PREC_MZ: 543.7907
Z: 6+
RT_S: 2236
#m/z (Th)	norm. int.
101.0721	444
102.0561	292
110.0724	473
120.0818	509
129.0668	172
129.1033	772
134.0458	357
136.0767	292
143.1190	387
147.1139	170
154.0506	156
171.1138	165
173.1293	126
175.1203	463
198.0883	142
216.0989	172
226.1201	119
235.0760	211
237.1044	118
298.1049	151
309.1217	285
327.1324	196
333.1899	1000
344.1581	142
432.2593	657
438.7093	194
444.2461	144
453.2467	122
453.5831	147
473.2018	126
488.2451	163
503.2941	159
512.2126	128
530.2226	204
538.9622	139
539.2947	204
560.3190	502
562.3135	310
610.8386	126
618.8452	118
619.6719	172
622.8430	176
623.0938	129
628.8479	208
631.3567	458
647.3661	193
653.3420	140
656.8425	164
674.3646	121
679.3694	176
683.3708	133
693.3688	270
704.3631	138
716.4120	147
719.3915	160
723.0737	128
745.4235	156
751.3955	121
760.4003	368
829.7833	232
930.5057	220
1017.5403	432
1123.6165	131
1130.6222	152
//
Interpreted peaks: {"y1 +R": 175.1203, "y3 +SA": 333.1899, "y4 +V": 432.2593, "y5 +A": 503.2941, "y6 +G": 560.3190, "y7 +A": 631.3567, "y8 +E": 760.4003, "y10 +GL": 930.5057, "y11 +S": 1017.5403, "y12 +L": 1130.6222, "y25(3+)": 829.7833, "b2 +QS": 216.0989, "b3 +Q": 344.1581, "b4 +E": 473.2018, "b5 +G": 530.2226, "y14-17(2+)": 674.3646, "b2-18": 198.0883, "b3-17": 327.1324, "b5-18": 512.2126, "a1": 101.0721, "int. GA": 129.0668, "int. GL-28": 143.1190, "int. GL": 171.1138, "int. PAG": 226.1201, "Imm-E": 102.0561, "Imm-H": 110.0724}
Sequences that fit:
1. QSQEGAGLPSHHGRPAGLLPHLSGLEAGAVSAR [0.90]
Share of listed intensity explained: 51% | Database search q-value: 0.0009 | From protein: Transcription factor AP-2 gamma (TFAP2C, Q92754) | Location: 107-139 | Organism: Homo sapiens | Order not shown by the fragments: Q1-S2, A6-L8, P9-H21, G24-L25, S31-A32

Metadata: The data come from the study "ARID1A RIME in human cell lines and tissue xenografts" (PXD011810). The sample derives from Homo sapiens. Recorded for this sample: treatment: BRG1 immunoprecipitation; extract: chromatin-bound proteins (RIME); method: Q Exactive HF, data-dependent MS2, label-free. Cleaved with trypsin. Dissociation method: HCD.